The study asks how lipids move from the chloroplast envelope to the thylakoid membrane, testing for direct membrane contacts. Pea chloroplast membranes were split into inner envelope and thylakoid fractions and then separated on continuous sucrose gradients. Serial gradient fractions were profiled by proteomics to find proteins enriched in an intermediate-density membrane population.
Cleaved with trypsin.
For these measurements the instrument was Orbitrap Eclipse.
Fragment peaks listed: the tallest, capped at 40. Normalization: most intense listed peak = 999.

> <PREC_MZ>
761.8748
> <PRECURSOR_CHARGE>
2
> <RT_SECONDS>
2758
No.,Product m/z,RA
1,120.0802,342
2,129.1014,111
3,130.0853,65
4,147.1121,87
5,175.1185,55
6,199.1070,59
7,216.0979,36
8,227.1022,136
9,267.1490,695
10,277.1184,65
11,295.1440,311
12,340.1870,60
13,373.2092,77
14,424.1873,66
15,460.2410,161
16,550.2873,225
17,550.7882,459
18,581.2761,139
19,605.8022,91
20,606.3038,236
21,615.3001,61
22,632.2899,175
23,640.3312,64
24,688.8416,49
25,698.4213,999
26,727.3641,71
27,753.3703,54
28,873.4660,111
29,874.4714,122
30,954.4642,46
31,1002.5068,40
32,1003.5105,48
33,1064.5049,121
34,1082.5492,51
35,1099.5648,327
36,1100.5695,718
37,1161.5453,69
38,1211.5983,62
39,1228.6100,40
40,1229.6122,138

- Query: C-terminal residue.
  K (lysine).

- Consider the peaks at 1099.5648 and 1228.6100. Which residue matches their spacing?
  The gap is 129.0452, which matches glutamate (E), residue mass 129.0426.

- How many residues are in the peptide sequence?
  Residues: 13.

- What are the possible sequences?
  FFEPEIKGDSPEK
Probability: 0.99

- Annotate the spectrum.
  * 120.0802 = Imm-F
* 129.1014 = y1-18
* 130.0853 = y1-17
* 147.1121 = y1
* 199.1070 = internal-EP-28
* 227.1022 = internal-EP
* 267.1490 = a2
* 277.1184 = internal-FE
* 295.1440 = b2
* 340.1870 = internal-PEI
* 373.2092 = y3
* 424.1873 = b3
* 460.2410 = y4
* 550.2873 = y10^2
* 605.8022 = y11-18^2
* 615.3001 = b11-18^2
* 632.2899 = y6
* 640.3312 = internal-PEIKGD
* 753.3703 = prec-17^2
* 873.4660 = y8
* 874.4714 = y8 13C
* 1002.5068 = y9
* 1003.5105 = y9 13C
* 1082.5492 = y10-17
* 1099.5648 = y10
* 1228.6100 = y11